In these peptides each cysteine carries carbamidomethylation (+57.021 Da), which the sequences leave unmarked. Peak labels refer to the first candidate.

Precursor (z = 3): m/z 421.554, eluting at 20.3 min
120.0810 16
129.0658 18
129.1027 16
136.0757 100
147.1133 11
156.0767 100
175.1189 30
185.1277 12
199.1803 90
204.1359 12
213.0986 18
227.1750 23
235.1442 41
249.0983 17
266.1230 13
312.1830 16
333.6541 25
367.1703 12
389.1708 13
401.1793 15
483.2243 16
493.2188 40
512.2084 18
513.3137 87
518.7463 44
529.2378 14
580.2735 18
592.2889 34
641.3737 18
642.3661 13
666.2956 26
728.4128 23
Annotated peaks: 156.0767: y_1 +H, 213.0986: y_2 +G, 401.1793: y_4 +TS, 529.2378: y_5 +Q, 666.2956: y_6 +H, 333.6541: y_6^2, 483.2243: y_9^2 +GLE, 518.7463: y_10^2 +A, 227.1750: b_2 +II, 512.2084: y_5-NH3, 389.1708: y_7-H2O^2, 199.1803: a_2, 129.0658: int AG, 185.1277: int IA, 266.1230: int HQ, 367.1703: int HQT
Proposed peptide: IIAGLEHQTSGH
Certainty: high
Matched intensity: 48%
Source protein: Sulfate/thiosulfate import ATP-binding protein CysA (cysA, Q8XBJ8)
Residues: 47-58
Neutral mass: 1261.640 Da
Termini: one end was not made by the enzyme
Residues whose order the peaks leave open: G4-E6, T9-S10

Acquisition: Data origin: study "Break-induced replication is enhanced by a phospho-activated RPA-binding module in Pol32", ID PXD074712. The study's record names Escherichia coli and Saccharomyces cerevisiae. Conditions of this sample: material: recombinant Trx-Pol32 RBM (aa 248-264) fusion protein expressed in E. coli; treatment: in vitro kinase reaction with TAP-tagged Cdc7. The peptides result from digestion with trypsin. Setup: Orbitrap Exploris 480, HCD.